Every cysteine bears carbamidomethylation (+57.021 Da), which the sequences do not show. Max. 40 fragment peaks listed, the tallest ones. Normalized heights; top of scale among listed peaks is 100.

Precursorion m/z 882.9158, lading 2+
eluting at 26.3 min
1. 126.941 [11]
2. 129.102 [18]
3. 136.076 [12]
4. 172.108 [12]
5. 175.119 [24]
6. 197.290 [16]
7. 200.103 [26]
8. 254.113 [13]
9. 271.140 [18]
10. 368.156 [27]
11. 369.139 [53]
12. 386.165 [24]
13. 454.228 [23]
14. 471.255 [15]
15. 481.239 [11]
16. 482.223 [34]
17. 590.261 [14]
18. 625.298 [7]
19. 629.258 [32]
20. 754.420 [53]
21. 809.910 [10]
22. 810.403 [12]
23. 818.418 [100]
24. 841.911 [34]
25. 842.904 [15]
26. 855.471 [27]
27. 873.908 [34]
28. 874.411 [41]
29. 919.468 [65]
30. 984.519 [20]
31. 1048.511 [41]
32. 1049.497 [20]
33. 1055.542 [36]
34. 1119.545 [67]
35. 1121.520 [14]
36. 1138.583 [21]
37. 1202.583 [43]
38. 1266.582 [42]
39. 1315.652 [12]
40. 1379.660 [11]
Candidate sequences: {"QAADIM[Oxidation]AETPSAM[Oxidation]QLR": "very strong, 99%"}
PTMs: oxidation on M6 and oxidation on M13 | Chemical formula: C71H121N21O27S2 | Calculated mass: 1763.8182 Da | Precursor error: -0.7 ppm | Intensity explained: 75% | Bonds covered: 9 of 15 | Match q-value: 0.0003 | Stretches of unproven order: Q1-A2, P10-L15
Labelled peaks: {"y1": 175.12, "y7": 818.42, "y8": 919.47, "y9": 1048.51, "y10": 1119.55, "y11": 1266.58, "y12": 1379.66, "b2": 200.10, "b3": 271.14, "b4": 386.17, "y7-CH4SO": 754.42, "y8-CH4SO": 855.47, "y10-CH4SO": 1055.54, "y11-CH4SO": 1202.58, "b3-NH3": 254.11, "b4-H2O": 368.16, "b4-NH3": 369.14, "b5-H2O": 481.24, "b5-NH3": 482.22, "b6-NH3": 629.26, "a2": 172.11, "p-H2O²⁺": 873.91, "p-H2O²⁺+i": 874.41}

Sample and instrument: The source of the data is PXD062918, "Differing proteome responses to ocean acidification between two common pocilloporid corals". Source species: Stylophora pistillata. Sample conditions: material: whole body tissue; treatment: seawater pCO2 ~940 ppm; time: 62 days; medium: seawater at 28 C; method: Q Exactive HF, label-free. Proteolytic enzyme: trypsin. Spectra were acquired by HCD fragmentation.